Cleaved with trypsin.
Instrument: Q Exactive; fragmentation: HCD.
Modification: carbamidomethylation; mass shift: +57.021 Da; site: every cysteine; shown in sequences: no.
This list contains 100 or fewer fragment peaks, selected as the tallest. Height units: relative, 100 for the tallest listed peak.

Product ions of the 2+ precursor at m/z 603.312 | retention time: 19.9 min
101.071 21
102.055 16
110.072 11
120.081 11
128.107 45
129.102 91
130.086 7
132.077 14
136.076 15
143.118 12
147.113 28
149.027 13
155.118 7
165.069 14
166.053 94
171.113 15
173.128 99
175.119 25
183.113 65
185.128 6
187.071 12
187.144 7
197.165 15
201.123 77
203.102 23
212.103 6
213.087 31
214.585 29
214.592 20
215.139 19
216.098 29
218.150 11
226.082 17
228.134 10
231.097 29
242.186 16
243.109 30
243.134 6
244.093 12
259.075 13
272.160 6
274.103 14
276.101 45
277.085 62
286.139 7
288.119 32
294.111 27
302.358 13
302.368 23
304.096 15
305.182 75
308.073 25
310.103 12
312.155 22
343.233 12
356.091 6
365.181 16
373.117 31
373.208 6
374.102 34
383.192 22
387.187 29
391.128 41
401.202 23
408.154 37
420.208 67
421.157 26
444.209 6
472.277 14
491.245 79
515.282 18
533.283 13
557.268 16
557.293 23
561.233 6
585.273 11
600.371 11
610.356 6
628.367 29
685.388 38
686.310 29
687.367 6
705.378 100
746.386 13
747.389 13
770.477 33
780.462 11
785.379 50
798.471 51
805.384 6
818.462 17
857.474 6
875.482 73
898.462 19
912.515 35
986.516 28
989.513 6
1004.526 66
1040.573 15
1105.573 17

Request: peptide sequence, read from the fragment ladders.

Taking the precursor at m/z 603.312 with its charge of 2+, we get a neutral mass of 1204.609 Da.

y series from the C-terminal end, starting value H2O + H+ (19.018):
y1 166.053: +147.035 = M(+15.99)
y2 294.111: +128.058 = Q
y3 408.154: +114.043 = N
Between the last y ion and the whole peptide (MH+): 797.46 = an unresolved gap

The b series is read from the N-terminus and starts from a proton (1.007):
b2 242.186: +241.179 = a gap, perhaps K + L/I
b3 343.233: +101.047 = T
b5 515.282: +172.049 = a gap, perhaps D + G
b6 628.367: +113.085 = L/I
b7 685.388: +57.021 = G
b8 798.471: +113.083 = L/I
b9 912.515: +114.044 = N
b10 1040.573: +128.058 = Q
From the final b ion to the full peptide (MH+, water subtracted): 147.03 = M(+15.99)

Reading, N- to C-terminus: {241.179}T{172.049}LGLNQM(ox) (unresolved stretches are given as masses). Read L as L or I.

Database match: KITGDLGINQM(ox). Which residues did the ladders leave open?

The gap of 241.179 is KI, calculated 241.179.
The gap of 172.049 is GD, calculated 172.048.
Total: 1204.612 Da calculated, 1204.609 Da from the precursor.

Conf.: 99%
Peak annotations: y1 = 166.053, y2-NH3 = 277.085, b8 = 798.471, y2-H2O = 276.101, y3-NH3 = 391.128, b7 = 685.388, y3 = 408.154, b9 = 912.515, a8 = 770.477, b6 = 628.367, y2 = 294.111, imm. Q = 101.071, b5 = 515.282, y1-CH4SO = 102.055, b2 = 242.186, b10 = 1040.573, b3 = 343.233, a6 = 600.371, b8-H2O = 780.462, b6-H2O = 610.356, y5-NH3 = 561.233